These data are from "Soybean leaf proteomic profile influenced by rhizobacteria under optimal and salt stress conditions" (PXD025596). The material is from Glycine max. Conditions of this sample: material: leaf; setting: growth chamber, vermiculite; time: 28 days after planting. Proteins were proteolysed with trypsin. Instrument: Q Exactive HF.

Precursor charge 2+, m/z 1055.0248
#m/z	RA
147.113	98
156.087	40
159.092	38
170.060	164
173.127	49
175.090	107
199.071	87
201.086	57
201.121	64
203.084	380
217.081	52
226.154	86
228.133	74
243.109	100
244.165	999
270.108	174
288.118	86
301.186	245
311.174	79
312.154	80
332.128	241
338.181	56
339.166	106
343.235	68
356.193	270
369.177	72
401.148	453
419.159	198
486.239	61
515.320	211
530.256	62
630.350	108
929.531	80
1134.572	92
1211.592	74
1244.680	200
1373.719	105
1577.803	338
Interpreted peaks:
y1	147.113
internal SI-CO	173.127
a2	175.090
internal ES-H2O	199.071
internal AE	201.086
internal SI	201.121
b2	203.084
internal ES	217.081
y2-H2O	226.154
y2	244.165
internal AES-H2O	270.108
internal AES	288.118
b3	332.128
y3	343.235
b4-H2O	401.148
b4	419.159
y5	515.320
y6	630.350
y9	929.531
y12	1244.680
y13	1373.719
y15	1577.803
Plausible peptides: {"MAESIGFESLDSLVDATVPK": 0.99}
Elemental formula: C92H149N21O33S | Calculated mass: 2108.0347 Da | Intensity explained: 72% | Backbone bonds with an ion: 12 of 19 | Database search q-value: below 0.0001 | Source protein: Glycine cleavage system P protein (LOC100777528, I1MXB1) | Location: 111-130 | Organism: Glycine max | Residues whose order the peaks leave open: M1-A2, G6-F7, S9-D11, S12-V14, A16-T17